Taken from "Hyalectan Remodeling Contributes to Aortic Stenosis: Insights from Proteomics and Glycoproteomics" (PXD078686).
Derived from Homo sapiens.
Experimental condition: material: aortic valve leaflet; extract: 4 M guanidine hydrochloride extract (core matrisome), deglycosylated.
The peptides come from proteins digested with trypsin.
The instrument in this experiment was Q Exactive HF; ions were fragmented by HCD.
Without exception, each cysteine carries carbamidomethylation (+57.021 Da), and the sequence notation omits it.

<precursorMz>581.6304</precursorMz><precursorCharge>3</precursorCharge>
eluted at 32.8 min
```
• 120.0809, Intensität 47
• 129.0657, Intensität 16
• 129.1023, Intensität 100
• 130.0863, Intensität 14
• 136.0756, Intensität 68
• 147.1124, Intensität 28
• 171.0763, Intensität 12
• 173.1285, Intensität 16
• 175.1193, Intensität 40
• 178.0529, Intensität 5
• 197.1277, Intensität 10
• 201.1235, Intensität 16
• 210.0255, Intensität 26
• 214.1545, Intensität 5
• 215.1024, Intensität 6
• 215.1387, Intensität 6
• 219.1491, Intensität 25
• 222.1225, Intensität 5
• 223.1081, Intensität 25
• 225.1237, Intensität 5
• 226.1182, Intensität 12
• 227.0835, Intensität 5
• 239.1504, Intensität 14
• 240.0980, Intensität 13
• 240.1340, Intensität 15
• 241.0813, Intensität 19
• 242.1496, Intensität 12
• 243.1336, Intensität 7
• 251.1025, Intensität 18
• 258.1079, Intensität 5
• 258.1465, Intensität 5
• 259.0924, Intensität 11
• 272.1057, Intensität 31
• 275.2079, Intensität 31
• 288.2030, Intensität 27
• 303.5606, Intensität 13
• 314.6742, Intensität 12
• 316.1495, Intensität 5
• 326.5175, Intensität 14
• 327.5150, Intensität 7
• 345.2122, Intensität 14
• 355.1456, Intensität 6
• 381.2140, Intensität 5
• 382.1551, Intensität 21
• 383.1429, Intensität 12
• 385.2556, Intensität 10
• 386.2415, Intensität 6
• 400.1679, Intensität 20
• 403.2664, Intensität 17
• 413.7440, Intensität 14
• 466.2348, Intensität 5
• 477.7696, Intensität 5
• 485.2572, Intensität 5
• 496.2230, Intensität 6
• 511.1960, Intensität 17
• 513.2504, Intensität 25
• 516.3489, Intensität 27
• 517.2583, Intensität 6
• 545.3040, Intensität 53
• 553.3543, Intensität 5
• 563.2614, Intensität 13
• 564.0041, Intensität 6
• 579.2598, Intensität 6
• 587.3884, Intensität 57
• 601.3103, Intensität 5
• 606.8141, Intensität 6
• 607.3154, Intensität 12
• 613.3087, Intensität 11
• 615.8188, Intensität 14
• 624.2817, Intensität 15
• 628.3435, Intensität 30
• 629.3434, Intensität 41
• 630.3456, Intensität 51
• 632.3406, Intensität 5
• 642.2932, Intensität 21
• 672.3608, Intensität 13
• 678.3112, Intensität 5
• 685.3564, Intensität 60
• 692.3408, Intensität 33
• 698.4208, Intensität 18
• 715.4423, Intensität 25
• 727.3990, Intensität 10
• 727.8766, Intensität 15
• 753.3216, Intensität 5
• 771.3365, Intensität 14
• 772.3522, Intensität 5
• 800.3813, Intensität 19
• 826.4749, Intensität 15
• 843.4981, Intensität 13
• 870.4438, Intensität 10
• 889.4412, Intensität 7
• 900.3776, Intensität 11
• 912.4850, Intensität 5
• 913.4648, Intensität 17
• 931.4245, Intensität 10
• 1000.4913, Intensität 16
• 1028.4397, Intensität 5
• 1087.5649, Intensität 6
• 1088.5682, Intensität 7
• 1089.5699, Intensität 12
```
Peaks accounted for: 147.1124 = y1, 275.2079 = y2, 403.2664 = y3, 516.3489 = y4, 587.3884 = y5, 715.4423 = y6, 843.4981 = y7, 615.8188 = y10^2, 672.3608 = y11^2, 727.8766 = y12^2, 400.1679 = b3, 513.2504 = b4, 642.2932 = b5, 771.3365 = b6, 900.3776 = b7, 1028.4397 = b8, 129.1023 = y1-H2O, 130.0863 = y1-NH3, 385.2556 = y3-H2O, 386.2415 = y3-NH3, 698.4208 = y6-NH3, 826.4749 = y7-NH3, 413.7440 = y7-NH3^2, 477.7696 = y8-H2O^2, 606.8141 = y10-H2O^2, 607.3154 = y10-NH3^2, 272.1057 = b2-NH3, 382.1551 = b3-H2O, 383.1429 = b3-NH3, 496.2230 = b4-NH3, 624.2817 = b5-H2O, 753.3216 = b6-H2O, 485.2572 = a4
Candidate: CKQ(-17.03)LEEEQQALQKK, 75%